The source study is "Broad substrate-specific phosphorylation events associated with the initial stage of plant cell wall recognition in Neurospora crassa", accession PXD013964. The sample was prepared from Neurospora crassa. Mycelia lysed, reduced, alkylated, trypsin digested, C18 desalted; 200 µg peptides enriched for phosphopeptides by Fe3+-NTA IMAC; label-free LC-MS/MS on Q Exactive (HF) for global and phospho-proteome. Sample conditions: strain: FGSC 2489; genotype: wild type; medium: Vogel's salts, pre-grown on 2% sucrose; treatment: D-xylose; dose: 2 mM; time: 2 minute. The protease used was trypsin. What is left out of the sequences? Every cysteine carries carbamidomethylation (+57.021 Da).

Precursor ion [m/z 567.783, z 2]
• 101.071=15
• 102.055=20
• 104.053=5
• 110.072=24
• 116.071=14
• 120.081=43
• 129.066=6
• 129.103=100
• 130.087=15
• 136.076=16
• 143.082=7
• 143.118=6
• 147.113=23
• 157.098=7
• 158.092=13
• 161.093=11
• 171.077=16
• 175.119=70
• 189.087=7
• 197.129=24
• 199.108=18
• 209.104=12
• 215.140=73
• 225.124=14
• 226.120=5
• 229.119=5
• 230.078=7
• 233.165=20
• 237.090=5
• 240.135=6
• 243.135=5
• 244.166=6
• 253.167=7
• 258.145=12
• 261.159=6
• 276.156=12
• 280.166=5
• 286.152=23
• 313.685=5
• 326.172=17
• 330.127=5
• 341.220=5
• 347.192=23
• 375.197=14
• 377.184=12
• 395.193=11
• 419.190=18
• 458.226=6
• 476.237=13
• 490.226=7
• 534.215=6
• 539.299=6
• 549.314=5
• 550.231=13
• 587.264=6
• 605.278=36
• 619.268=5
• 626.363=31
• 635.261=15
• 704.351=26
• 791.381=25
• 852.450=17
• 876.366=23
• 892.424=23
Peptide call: ELTSVEEAEK
Match probability: 90%
PTMs: none; Molecular formula: C47H79N11O21; Monoisotopic mass: 1133.5452 Da; Protein match: Carbamoyl phosphate synthase arginine-specific large chain, mitochondrial (arg-3, Q7SH52); Residues: 769-778; Species: Neurospora crassa
Ions assigned: 102.055: a1+, 129.103: y1-H2O+, 130.087: y1-NH3+, 147.113: y1+, 215.140: a2+, 225.124: b2-H2O+, 243.135: b2+, 258.145: y2-H2O+, 276.156: y2+, 326.172: b3-H2O+, 347.192: y3+, 458.226: y4-H2O+, 476.237: y4+, 587.264: y5-H2O+, 605.278: y5+, 704.351: y6+, 791.381: y7+, 892.424: y8+